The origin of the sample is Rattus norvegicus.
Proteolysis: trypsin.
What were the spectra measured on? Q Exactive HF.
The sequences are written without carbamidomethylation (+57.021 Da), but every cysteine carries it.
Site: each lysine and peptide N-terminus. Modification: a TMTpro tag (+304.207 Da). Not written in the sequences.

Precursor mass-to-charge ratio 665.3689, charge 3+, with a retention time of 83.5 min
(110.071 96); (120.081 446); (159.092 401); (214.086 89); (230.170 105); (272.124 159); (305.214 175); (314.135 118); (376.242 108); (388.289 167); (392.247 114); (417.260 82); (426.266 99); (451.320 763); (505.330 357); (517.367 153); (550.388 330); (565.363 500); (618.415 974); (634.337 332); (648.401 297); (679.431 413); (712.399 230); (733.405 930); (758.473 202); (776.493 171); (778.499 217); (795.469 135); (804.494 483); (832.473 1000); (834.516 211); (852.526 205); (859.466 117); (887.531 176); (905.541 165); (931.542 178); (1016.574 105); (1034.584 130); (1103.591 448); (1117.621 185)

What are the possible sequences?
SLLWTETFM(+15.99)NK [0.99]

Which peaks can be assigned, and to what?
b3 = 618.415, y1 = 451.320, y2 = 565.363, b4 = 804.494, imm. F = 120.081, imm. W = 159.092, b2 = 505.330, y3-64 = 648.401, y3 = 712.399, b7-18 = 1117.621, b5-18 = 887.531, cleaved tag = 305.214, b5 = 905.541, y4-64 = 795.469, b6 = 1034.584, y4 = 859.466, b1 = 392.247, b6-18 = 1016.574

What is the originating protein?
Integrin subunit alpha V (Itgav, F1LZX9), residues 926 to 936.

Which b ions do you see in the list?
b1, b2, b3, b4, b5 and b6.

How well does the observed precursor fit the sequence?
Theoretical m/z = 665.3686, thus error = +0.4 ppm.

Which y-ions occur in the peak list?
y1, y2, y3 and y4.